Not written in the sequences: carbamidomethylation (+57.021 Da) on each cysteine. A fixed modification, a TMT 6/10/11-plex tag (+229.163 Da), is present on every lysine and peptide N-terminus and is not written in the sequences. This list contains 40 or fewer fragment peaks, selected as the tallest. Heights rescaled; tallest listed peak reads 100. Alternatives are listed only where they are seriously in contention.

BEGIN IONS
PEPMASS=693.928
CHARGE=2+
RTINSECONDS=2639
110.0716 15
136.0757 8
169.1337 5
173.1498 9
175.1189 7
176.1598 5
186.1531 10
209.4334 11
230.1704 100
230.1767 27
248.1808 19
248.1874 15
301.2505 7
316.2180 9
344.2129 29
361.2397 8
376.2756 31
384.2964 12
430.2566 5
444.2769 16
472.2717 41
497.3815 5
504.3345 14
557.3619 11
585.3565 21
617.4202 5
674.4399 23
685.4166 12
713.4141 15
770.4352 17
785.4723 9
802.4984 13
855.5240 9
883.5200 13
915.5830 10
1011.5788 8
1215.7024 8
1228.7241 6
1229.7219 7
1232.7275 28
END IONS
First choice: NQLQGLQK, probability 99%
Modifications: only the fixed ones
Molecular formula: C55[13C]8H109N15[15N]2O17
Explained intensity: 65%
Backbone bonds with an ion: 7 of 7
Source protein: Condensin-2 complex subunit G2 (NCAPG2, Q86XI2)
Location: 249-256
Measured neutral mass: 1385.841 Da
Explained peaks: 230.1704: cleaved tag, 316.2180: a1, 344.2129: b1, 376.2756: y1, 444.2769: a2, 472.2717: b2, 504.3345: y2, 557.3619: a3, 585.3565: b3, 617.4202: y3, 674.4399: y4, 685.4166: p-NH3 2+, 713.4141: b4, 770.4352: b5, 785.4723: y5-NH3, 802.4984: y5, 855.5240: a6, 883.5200: b6, 915.5830: y6, 1011.5788: b7

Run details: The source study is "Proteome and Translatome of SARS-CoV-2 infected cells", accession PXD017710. Species sampled: Homo sapiens. Proteolytic enzyme: trypsin. The mass spectrometer used was Q Exactive HF, with HCD as the fragmentation method.